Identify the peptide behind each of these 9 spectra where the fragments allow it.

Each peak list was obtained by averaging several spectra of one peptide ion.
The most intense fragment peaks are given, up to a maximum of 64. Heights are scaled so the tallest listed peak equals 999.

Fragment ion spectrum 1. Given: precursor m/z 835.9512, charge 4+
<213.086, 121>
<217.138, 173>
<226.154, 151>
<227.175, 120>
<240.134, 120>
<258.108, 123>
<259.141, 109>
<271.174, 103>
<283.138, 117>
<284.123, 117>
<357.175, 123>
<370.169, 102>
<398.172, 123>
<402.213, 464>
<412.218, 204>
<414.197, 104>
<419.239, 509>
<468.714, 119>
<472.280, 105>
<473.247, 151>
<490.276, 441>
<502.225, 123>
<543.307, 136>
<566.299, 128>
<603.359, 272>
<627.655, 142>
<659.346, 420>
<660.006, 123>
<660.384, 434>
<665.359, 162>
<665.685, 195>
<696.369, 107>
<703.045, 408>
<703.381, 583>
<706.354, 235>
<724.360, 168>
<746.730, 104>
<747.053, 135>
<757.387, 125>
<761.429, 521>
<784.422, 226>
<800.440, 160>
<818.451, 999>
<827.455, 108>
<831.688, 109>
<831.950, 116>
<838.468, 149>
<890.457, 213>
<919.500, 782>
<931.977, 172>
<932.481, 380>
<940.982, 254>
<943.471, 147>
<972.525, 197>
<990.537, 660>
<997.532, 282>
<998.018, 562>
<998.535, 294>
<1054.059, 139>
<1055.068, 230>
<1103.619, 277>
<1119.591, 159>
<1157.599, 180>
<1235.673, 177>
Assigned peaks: 419.239 y3, 490.276 y4, 603.359 y5, 660.384 y6, 761.429 y7, 818.451 y8, 919.500 y9, 990.537 y10, 1103.619 y11, 1157.599 b11, 890.457 b17^2+, 940.982 b18^2+, 627.655 b18^3+, 997.532 b19^2+, 665.359 b19^3+, 1054.059 b20^2+, 703.045 b20^3+, 1119.591 b21^2+, 746.730 b21^3+, 784.422 b22^3+, 402.213 y3-NH3, 473.247 y4-NH3, 800.440 y8-H2O, 972.525 y10-H2O, 543.307 y11-H2O^2+, 931.977 b18-H2O^2+, 932.481 b18-NH3^2+, 831.688 precursor-NH3^4+, 213.086 int. DP, 226.154 int. PK, 227.175 int. II, 283.138 int. PNA, 398.172 int. DPNA, 665.685 b19^3+ isotope, 703.381 b20^3+ isotope, 747.053 b21^3+ isotope, 831.950 precursor-NH3^4+ isotope, 998.018 b19^2+ isotope, 998.535 b19^2+ 2nd isotope
Best candidate: ITGPVGKEMLMPKDPNATIIMLATGTGIAPFR, fairly high

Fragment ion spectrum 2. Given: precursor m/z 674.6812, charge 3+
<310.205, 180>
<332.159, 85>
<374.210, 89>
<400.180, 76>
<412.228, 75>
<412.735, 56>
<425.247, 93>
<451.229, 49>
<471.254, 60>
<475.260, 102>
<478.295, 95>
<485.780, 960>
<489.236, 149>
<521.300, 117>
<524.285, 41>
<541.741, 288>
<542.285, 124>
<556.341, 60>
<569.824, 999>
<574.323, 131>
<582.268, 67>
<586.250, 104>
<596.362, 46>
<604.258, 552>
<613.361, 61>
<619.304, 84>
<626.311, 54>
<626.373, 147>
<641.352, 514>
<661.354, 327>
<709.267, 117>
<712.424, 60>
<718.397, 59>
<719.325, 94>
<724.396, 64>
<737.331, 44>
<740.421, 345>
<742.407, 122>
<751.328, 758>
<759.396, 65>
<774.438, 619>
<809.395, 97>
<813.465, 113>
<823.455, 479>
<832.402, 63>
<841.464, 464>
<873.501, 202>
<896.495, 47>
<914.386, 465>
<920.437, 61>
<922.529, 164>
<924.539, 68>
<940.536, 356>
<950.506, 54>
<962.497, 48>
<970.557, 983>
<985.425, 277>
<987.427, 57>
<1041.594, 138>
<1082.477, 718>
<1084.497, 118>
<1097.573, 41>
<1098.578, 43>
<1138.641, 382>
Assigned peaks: 374.210 y3, 489.236 y4, 604.258 y5, 751.328 y6, 914.386 y7, 985.425 y8, 1082.477 y9, 541.741 y9^2+, 471.254 b4, 542.285 b5, 641.352 b6, 740.421 b7, 841.464 b8, 940.536 b9, 586.250 y5-H2O, 582.268 y10-H2O^2+, 823.455 b8-H2O, 412.228 b8-H2O^2+, 922.529 b9-H2O, 613.361 a6, 712.424 a7, 813.465 a8, 332.159 int. PAY, 400.180 int. NDAV, 709.267 int. PAYFN[+0.9840]D, 412.735 b8-H2O^2+ isotope
Best candidate: KINDAVVTVPAYFN[+0.9840]DAQR, high

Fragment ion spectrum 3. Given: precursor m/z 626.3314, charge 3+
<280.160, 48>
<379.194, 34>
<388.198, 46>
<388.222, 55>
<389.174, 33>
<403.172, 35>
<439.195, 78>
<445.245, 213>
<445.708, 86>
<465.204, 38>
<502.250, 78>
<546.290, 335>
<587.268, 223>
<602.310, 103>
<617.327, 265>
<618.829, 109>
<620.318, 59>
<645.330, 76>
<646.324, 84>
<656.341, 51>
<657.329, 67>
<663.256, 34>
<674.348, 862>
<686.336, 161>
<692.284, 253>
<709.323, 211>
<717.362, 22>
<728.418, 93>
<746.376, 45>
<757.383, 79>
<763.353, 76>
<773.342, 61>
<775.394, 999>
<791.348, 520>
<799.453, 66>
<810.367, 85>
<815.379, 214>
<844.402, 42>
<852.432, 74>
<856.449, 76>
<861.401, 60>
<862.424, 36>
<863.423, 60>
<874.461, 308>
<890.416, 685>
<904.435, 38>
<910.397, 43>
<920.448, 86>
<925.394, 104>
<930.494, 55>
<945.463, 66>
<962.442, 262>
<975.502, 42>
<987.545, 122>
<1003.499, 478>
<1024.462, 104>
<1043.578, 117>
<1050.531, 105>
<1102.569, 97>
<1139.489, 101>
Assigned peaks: 388.222 y4, 445.245 y5, 546.290 y6, 617.327 y7, 674.348 y8, 775.394 y9, 388.198 y9^2+, 874.461 y10, 987.545 y11, 389.174 b3, 692.284 b6, 791.348 b7, 890.416 b8, 445.708 b8^2+, 1003.499 b9, 502.250 b9^2+, 1102.569 b10, 602.310 b11^2+, 656.341 y8-H2O, 657.329 y8-NH3, 757.383 y9-H2O, 379.194 y9-H2O^2+, 856.449 y10-H2O, 773.342 b7-H2O, 763.353 a7, 862.424 a8, 975.502 a9, 620.318 precursor-H2O^3+, 403.172 int. TSDV
Best candidate: KMETSDVVLVTGATGGVGR, high

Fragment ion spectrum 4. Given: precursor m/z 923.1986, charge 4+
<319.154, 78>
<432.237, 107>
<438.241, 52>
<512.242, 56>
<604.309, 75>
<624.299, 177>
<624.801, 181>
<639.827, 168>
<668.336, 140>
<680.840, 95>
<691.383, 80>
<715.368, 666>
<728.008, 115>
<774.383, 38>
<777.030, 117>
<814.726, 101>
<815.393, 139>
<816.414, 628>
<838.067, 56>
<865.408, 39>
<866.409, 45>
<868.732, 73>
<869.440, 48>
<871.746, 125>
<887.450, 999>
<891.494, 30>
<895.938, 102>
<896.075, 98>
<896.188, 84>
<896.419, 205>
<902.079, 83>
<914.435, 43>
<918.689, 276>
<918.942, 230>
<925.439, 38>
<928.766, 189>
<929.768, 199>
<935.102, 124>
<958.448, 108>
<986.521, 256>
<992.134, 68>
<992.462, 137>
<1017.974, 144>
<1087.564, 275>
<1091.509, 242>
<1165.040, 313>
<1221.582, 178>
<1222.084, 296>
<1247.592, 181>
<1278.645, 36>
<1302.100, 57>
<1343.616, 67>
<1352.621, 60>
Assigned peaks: 319.154 y3, 432.237 y4, 715.368 y6, 816.414 y7, 887.450 y8, 986.521 y9, 1087.564 y10, 1247.592 y11, 624.299 y11^2+, 680.840 y12^2+, 438.241 b4, 691.383 b7, 891.494 b9, 604.309 b12^2+, 1278.645 b13, 639.827 b13^2+, 668.336 b14^2+, 774.383 b16^2+, 1222.084 b24^2+, 1302.100 b25^2+, 1352.621 b26^2+, 902.079 b26^3+, 935.102 b27^3+, 992.462 b29^3+, 869.440 y8-H2O, 918.689 precursor-H2O^4+, 918.942 precursor-NH3^4+, 512.242 int. PWLD, 624.801 y11^2+ isotope
Best candidate: KHTAPGVLSMANAGPN[+0.9840]TN[+0.9840]GSQFFIC[+57.0215]TVATPWLDGK, medium; KHTAPGVLSMANAGPNTN[+0.9840]GSQ[+0.9840]FFIC[+57.0215]TVATPWLDGK, very low; KHTAPGVLSMANAGPN[+0.9840]TNGSQ[+0.9840]FFIC[+57.0215]TVATPWLDGK, very low
The site of the modification is ambiguous.

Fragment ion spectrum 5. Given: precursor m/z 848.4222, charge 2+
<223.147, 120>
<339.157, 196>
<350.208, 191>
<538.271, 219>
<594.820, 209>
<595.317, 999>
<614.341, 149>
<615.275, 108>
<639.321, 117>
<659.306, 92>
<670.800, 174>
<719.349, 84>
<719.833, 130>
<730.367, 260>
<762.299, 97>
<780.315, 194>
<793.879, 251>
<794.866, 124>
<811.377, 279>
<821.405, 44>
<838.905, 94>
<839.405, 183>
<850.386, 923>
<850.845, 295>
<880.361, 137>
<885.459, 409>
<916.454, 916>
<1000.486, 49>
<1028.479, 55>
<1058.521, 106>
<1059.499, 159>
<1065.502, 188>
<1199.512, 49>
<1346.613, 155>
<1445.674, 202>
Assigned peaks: 614.341 y6, 885.459 y9, 1000.486 y10, 1346.613 y14, 1445.674 y15, 350.208 b3, 538.271 b5, 639.321 b6, 811.377 b8, 850.386 b9-H2O, 223.147 a2, 839.405 precursor-H2O^2+
Best candidate: HIVGMTGDGVN[+0.9840]DAPALK, fairly high

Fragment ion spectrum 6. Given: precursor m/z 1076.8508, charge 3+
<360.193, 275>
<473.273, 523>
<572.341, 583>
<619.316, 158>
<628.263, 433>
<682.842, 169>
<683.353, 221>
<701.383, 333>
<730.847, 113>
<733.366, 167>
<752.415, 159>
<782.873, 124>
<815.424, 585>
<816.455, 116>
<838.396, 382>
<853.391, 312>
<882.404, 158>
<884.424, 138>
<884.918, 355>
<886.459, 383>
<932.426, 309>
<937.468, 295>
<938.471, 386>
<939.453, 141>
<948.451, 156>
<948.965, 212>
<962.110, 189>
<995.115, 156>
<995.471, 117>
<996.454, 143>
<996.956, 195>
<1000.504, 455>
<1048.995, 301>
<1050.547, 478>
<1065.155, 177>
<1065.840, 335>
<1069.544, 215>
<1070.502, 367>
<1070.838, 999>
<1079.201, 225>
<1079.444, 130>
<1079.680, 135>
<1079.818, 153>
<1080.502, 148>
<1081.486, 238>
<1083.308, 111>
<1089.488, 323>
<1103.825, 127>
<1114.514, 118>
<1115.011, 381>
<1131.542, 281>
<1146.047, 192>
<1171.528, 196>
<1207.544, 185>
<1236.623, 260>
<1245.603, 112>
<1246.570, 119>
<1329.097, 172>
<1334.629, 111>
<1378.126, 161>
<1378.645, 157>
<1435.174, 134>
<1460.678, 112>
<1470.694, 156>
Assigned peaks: 360.193 y3, 473.273 y4, 572.341 y5, 701.383 y6, 815.424 y7, 886.459 y8, 1000.504 y9, 1131.542 y10, 1246.570 y11, 882.404 y17^2+, 996.956 y19^2+, 628.263 b5, 838.396 b7, 937.468 b8, 1050.547 b9, 1236.623 b10, 682.842 b11^2+, 733.366 b12^2+, 884.424 b16^2+, 948.451 b17^2+, 1115.011 b20^2+, 1207.544 b22^2+, 1329.097 b24^2+, 1435.174 b26^2+, 1470.694 b27^2+, 1114.514 y10-NH3, 939.453 b17-H2O^2+, 1070.838 precursor-H2O^3+, 683.353 b11^2+ isotope, 948.965 b17^2+ isotope
Best candidate: LDDHFPLVIWQTGSGTQSN[+0.9840]MNANEVIANR, low; LDDHFPLVIWQ[+0.9840]TGSGTQSNMNANEVIANR, low; LDDHFPLVIWQTGSGTQ[+0.9840]SNMNANEVIANR, very low
The site of the modification is ambiguous.

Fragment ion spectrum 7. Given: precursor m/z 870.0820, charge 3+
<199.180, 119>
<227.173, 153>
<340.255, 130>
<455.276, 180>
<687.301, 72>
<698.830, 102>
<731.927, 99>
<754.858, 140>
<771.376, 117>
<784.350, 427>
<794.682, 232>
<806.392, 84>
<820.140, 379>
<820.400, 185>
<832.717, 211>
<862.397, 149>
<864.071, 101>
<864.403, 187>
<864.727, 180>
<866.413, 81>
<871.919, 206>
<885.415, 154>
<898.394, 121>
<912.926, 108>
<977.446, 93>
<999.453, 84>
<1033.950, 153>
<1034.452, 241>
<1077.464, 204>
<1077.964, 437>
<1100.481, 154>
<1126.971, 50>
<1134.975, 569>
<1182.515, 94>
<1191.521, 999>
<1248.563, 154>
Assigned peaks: 687.301 y5, 784.350 y6, 898.394 y7, 999.453 y8, 1100.481 y9, 862.397 y14^2+, 1033.950 y17^2+, 1077.464 y18^2+, 1134.975 y19^2+, 1191.521 y20^2+, 794.682 y20^3+, 227.173 b2, 340.255 b3, 455.276 b4, 771.376 b7, 885.415 b8, 1248.563 b11, 754.858 b13^2+, 912.926 b16^2+, 1182.515 y20-H2O^2+, 199.180 a2, 864.071 precursor-H2O^3+, 864.403 precursor-NH3^3+, 864.727 precursor-NH3^3+ isotope, 1034.452 y17^2+ isotope, 1077.964 y18^2+ isotope
Best candidate: IIIDSN[+0.9840]NNPEHFLTTNPFYDSR, low; IIIDSNN[+0.9840]NPEHFLTTNPFYDSR, low; IIIDSNNN[+0.9840]PEHFLTTNPFYDSR, very low
The site of the modification is ambiguous.

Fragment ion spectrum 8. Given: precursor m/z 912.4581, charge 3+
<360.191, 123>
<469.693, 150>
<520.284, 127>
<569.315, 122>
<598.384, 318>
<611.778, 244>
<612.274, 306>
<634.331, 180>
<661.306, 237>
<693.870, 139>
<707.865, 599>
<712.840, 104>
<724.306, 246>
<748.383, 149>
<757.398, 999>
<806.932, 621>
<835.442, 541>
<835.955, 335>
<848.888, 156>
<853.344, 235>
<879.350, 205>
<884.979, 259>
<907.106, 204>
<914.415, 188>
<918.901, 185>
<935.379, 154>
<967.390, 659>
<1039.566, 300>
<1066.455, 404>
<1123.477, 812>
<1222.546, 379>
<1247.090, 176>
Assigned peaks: 724.306 y6, 853.344 y7, 967.390 y8, 1066.455 y9, 1123.477 y10, 1222.546 y11, 611.778 y11^2+, 661.306 y12^2+, 848.888 y15^2+, 598.384 b6, 1039.566 b11, 520.284 b11^2+, 634.331 b13^2+, 707.865 b14^2+, 757.398 b15^2+, 806.932 b16^2+, 835.442 b17^2+, 884.979 b18^2+, 612.274 y11^2+ isotope, 835.955 b17^2+ isotope
Best candidate: KVVISAPSADAPMFVVGVNEN[+0.9840]SYDPK, fairly high

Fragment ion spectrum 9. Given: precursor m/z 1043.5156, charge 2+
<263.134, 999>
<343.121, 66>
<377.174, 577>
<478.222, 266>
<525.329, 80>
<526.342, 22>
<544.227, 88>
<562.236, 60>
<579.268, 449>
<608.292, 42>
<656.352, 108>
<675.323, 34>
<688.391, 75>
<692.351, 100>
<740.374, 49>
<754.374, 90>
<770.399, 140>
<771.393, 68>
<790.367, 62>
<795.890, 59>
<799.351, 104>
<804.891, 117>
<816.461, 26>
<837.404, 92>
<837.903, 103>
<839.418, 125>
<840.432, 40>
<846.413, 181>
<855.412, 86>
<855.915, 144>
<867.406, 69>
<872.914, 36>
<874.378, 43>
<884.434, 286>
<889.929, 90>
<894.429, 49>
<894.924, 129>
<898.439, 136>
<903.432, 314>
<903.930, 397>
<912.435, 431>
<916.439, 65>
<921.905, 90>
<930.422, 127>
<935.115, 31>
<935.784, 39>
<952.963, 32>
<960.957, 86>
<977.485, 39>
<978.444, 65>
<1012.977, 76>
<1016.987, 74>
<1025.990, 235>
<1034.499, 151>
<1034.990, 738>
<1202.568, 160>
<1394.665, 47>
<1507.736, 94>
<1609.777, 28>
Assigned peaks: 263.134 y2, 377.174 y3, 478.222 y4, 579.268 y5, 692.351 y6, 839.418 y7, 1202.568 y10, 930.422 y16^2+, 656.352 b6, 770.399 b7, 884.434 b8, 1394.665 b12, 1507.736 b13, 754.374 b13^2+, 804.891 b14^2+, 855.412 b15^2+, 912.435 b16^2+, 960.957 b17^2+, 562.236 y5-NH3, 675.323 y6-NH3, 921.905 y16-NH3^2+, 978.444 y17-NH3^2+, 867.406 b8-NH3, 795.890 b14-H2O^2+, 846.413 b15-H2O^2+, 903.432 b16-H2O^2+, 903.930 b16-NH3^2+, 1034.499 precursor-H2O^2+, 1034.990 precursor-NH3^2+, 771.393 b7 isotope, 840.432 y7 isotope, 855.915 b15^2+ isotope
Best candidate: IIIDSNNNPEHFLTTNPF, high

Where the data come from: The sample was prepared from Zea mays. Fragmentation was carried out by CID.